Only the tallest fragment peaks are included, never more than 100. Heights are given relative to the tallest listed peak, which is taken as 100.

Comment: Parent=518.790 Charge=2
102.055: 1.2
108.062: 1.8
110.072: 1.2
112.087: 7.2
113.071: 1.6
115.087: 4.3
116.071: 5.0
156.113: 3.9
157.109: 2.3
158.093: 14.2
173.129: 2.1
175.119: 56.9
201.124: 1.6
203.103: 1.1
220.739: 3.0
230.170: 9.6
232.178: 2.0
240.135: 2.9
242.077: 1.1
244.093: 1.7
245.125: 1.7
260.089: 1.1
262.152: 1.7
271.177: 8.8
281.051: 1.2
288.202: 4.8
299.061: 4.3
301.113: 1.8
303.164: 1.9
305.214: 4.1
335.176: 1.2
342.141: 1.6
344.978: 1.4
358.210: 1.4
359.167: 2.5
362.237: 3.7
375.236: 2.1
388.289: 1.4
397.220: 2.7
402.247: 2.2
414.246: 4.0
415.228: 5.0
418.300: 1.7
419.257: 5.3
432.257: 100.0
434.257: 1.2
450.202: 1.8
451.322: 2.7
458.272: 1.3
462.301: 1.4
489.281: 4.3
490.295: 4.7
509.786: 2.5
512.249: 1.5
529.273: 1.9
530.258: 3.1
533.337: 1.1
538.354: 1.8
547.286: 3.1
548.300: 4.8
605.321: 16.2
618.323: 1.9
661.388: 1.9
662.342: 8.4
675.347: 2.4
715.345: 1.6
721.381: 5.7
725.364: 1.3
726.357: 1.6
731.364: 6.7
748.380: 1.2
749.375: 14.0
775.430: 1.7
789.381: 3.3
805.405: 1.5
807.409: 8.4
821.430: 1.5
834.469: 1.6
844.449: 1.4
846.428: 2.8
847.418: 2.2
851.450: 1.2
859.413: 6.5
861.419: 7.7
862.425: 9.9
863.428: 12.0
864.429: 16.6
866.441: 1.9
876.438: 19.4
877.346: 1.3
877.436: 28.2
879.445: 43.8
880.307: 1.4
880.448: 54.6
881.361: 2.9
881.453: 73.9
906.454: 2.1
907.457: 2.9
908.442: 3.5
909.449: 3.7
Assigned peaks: 175.119: y1 +R; 288.202: y2 +L; 375.236: y3 +S; 432.257: y4 +G; 547.286: y5 +N[+0.9840]; 618.323: y6 +A; 675.347: y7 +G; 362.237: b1 +[+304.2071]-G; 419.257: b2 +G; 490.295: b3 +A; 605.321: b4 +N[+0.9840]; 662.342: b5 +G; 749.375: b6 +S; 157.109: y1-H2O; 158.093: y1-NH3; 271.177: y2-NH3; 358.210: y3-NH3; 414.246: y4-H2O; 415.228: y4-NH3; 529.273: y5-H2O; 530.258: y5-NH3; 731.364: b6-H2O; 844.449: b7-H2O; 462.301: a3; 721.381: a6; 509.786: parent-H2O 2+; 242.077: internal N[+0.9840]GS-H2O; 244.093: internal GAN[+0.9840]; 260.089: internal N[+0.9840]GS; 301.113: internal GAN[+0.9840]G; 112.087: imm R-NH3; 305.214: intact tag
Possible sequences:
1. [+304.2071]-GGAN[+0.9840]GSLR [0.60]
2. [+304.2071]-GGAN[+0.9840]GSIR [0.35]
I/L variants: identical fragment masses.
Measured neutral mass: 1035.565 Da

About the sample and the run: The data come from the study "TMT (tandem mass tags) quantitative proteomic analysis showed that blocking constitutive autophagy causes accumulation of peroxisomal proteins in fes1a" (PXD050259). The sample was taken from Arabidopsis thaliana. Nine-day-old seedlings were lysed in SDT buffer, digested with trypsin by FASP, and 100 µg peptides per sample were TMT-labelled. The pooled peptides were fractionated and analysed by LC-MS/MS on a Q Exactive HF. Experimental condition: material: seedlings; medium: MS solid medium. Digestion protease: trypsin. Fragment spectra were generated by HCD and measured on Q Exactive HF.